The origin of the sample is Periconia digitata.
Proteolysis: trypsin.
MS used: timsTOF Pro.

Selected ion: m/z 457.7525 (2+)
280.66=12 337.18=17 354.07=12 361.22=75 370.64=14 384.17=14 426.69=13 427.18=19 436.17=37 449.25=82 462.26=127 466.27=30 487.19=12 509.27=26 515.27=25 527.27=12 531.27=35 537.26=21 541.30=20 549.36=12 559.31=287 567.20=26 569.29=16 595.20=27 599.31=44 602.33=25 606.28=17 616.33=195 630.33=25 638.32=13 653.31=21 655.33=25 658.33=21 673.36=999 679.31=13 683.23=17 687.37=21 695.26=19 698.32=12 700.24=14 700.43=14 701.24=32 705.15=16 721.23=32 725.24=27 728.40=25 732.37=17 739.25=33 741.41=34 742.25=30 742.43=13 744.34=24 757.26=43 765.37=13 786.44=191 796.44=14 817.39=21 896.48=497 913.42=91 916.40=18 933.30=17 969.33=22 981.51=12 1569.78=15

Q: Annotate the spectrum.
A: 361.22 is y3 +SVR | 462.26 is y4 +T | 559.31 is y5 +P | 616.33 is y6 +G | 673.36 is y7 +G | 337.18 is y7++ | 786.44 is y8 +L | 541.30 is y5-H2O | 599.31 is y6-NH3 | 537.26 is b6-NH3

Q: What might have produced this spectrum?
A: {"QLGGPTSVR": "confident, 99%"}

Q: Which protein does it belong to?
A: Bacterial surface antigen (D15) domain-containing protein (PDIGIT_LOCUS13583, A0A9W4USN4), residues 368 to 376.